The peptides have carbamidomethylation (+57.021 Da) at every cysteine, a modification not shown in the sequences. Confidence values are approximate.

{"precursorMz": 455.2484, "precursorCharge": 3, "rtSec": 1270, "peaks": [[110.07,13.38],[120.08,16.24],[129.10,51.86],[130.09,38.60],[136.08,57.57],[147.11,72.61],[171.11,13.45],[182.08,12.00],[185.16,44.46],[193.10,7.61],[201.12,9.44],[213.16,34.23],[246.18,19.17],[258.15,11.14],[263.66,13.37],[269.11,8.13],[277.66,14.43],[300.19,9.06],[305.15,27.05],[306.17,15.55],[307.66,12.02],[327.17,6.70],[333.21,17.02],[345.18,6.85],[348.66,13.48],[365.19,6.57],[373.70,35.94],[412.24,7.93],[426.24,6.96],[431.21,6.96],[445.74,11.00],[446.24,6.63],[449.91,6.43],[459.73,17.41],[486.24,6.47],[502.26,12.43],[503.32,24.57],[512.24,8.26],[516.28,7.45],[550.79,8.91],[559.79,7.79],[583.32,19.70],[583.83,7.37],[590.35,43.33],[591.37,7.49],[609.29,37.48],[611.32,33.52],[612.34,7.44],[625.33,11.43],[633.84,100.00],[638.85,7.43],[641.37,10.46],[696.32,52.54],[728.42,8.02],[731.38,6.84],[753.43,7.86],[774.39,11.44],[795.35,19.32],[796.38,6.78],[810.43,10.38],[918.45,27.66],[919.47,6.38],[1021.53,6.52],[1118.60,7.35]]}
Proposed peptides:
- PTRAQGYSGLSVK [99%]
Theoretical neutral mass: 1362.7256 Da; Mass error: -1.6 ppm; Explained intensity: 55%; Protein match: Thrombospondin-1 (THBS1, P07996); Organism: Homo sapiens; Residues the ladder does not order: R3-A4
Fragment annotation: [(129.10, "y1-H2O"), (130.09, "y1-NH3"), (136.08, "immonium Y"), (147.11, "y1"), (171.11, "a2"), (201.12, "int. LS"), (246.18, "y2"), (258.15, "int. SGL"), (277.66, "b5^2"), (300.19, "int. LSV"), (306.17, "b6^2"), (333.21, "y3"), (345.18, "int. SGLS"), (426.24, "b4"), (431.21, "b8^2"), (459.73, "b9^2"), (503.32, "y5"), (583.32, "y11^2"), (590.35, "y6"), (611.32, "b6"), (625.33, "y12-NH3^2"), (633.84, "y12^2"), (774.39, "b7"), (810.43, "y8"), (918.45, "b9")]

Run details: Species sampled: Homo sapiens. Fragmentation | HCD.